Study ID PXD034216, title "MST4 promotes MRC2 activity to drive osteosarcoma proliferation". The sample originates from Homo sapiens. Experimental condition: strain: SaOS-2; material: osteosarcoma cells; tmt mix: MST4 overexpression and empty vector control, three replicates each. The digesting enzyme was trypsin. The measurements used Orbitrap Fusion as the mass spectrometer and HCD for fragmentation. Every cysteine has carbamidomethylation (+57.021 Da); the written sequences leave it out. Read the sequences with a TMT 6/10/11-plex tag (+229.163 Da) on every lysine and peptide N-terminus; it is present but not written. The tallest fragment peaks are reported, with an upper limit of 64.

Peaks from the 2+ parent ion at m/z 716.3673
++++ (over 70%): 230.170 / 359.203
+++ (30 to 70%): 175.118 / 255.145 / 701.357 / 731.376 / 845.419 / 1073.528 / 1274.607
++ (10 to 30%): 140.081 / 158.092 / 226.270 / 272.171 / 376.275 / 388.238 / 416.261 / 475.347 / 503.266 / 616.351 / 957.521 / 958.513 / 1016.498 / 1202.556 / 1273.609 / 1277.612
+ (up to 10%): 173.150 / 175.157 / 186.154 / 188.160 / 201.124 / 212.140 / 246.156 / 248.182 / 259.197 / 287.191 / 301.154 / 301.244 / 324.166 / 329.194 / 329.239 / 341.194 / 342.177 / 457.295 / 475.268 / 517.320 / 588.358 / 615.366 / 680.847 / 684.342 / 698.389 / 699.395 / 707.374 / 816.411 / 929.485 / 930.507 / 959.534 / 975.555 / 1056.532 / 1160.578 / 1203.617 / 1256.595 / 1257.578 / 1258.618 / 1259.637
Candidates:
1) GESLDNLDSPR (very high)
Explained intensity: 60% | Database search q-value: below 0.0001 | Organism: Homo sapiens | Measured neutral mass: 1430.720 Da | Residues whose order the peaks leave open: L7-D8
Ion assignments: 158.092 y1-NH3; 175.118 y1; 201.124 internal SL; 230.170 intact tag; 255.145 y2-NH3; 259.197 a1; 272.171 y2; 287.191 b1; 341.194 y3-H2O; 342.177 y3-NH3; 359.203 y3; 388.238 a2; 475.268 a3; 503.266 b3; 588.358 a4; 616.351 b4; 701.357 y6; 731.376 b5; 845.419 b6; 1016.498 y9; 1073.528 b8